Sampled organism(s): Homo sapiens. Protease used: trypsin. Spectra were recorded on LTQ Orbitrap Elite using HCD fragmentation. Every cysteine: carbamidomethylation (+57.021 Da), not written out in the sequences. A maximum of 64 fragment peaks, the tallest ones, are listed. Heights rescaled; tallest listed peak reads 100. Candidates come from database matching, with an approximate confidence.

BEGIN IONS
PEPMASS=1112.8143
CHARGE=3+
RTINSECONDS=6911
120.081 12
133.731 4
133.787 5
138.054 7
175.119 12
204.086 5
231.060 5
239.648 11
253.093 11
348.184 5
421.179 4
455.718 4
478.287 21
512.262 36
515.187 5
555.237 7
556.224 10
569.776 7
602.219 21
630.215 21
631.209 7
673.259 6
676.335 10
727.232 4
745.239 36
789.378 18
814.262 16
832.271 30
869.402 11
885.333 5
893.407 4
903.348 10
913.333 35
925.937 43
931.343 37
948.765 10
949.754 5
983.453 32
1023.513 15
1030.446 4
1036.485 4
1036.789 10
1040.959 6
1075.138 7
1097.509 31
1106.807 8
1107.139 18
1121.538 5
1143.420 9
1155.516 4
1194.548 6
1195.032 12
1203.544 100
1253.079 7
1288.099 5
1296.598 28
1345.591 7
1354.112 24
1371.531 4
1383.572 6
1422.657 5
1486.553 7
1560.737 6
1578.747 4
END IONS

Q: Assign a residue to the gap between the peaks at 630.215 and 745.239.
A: The interval measures 115.024 and matches aspartate (D), residue mass 115.027.

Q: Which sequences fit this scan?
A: DDFDHDSVPDIDDICPENVDISETDFRR, very high

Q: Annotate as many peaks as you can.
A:
120.081 immonium F
175.119 y1
231.060 b2
239.648 y3^2
253.093 int. DH
455.718 y7^2
478.287 y3
512.262 y8^2
515.187 int. DFDH
555.237 int. PENVD
556.224 int. PDIDD
569.776 y9^2
602.219 a5
630.215 b5
676.335 y11^2
727.232 b6-18
745.239 b6
789.378 y13^2
814.262 b7-18
832.271 b7
869.402 y14^2
893.407 y7-17
903.348 a8
913.333 b8-18
925.937 y15^2
931.343 b8
983.453 y16^2
1023.513 y8
1040.959 y17^2
1097.509 y18^2
1106.807 precursor-18^3
1107.139 precursor-17^3
1143.420 b10
1194.548 y20-18^2
1195.032 y20-17^2
1203.544 y20^2
1253.079 y21^2
1288.099 y22-17^2
1296.598 y22^2
1345.591 y23-17^2
1354.112 y23^2
1371.531 b12
1422.657 y24^2
1486.553 b13
1560.737 y13-17

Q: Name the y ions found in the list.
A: y1, y3, y7, y8, y9, y11, y13, y14, y15, y16, y17, y18, y20, y21, y22, y23 and y24.